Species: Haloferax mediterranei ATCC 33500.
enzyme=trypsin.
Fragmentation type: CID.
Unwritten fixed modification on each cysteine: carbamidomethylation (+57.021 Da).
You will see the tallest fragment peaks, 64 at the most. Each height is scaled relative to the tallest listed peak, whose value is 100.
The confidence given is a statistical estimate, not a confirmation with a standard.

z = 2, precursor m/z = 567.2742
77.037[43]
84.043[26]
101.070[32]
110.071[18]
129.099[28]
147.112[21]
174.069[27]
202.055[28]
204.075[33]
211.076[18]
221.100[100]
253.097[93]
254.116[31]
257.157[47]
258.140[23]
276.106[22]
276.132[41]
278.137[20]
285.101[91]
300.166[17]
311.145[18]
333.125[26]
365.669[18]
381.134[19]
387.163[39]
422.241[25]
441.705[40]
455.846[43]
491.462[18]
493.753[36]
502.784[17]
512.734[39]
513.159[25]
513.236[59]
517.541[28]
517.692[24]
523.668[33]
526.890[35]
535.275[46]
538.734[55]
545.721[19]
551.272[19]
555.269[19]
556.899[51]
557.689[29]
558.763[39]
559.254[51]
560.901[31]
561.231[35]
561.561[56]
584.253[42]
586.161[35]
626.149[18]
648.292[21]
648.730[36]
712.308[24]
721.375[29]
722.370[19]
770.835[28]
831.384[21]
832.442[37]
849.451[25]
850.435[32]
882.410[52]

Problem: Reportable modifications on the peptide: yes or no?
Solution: Yes. Modification entry: oxidation on M1.

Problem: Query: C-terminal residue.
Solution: The residue is lysine (K).

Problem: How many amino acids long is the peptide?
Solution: Number of residues: 9.

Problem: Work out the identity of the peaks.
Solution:
84.04 → imm E-H2O
101.07 → imm Q
110.07 → imm H
147.11 → y1+
258.14 → y2-NH3+
285.10 → b2+
422.24 → y3+
493.75 → y8++
535.28 → parent-CH4SO++
551.27 → y4+
558.76 → parent-NH3++
712.31 → b6+
721.38 → y6+
849.45 → y7+

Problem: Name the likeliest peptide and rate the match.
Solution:
1. M(+15.99)HQGIEFQK - 99%

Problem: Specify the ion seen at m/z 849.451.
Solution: m/z 849.451 represents y7+, namely the last 7 residues (QGIEFQK), charge 1+.

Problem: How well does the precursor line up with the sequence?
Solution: Compared with the calculated m/z (567.2740), the error amounts to +0.3 ppm.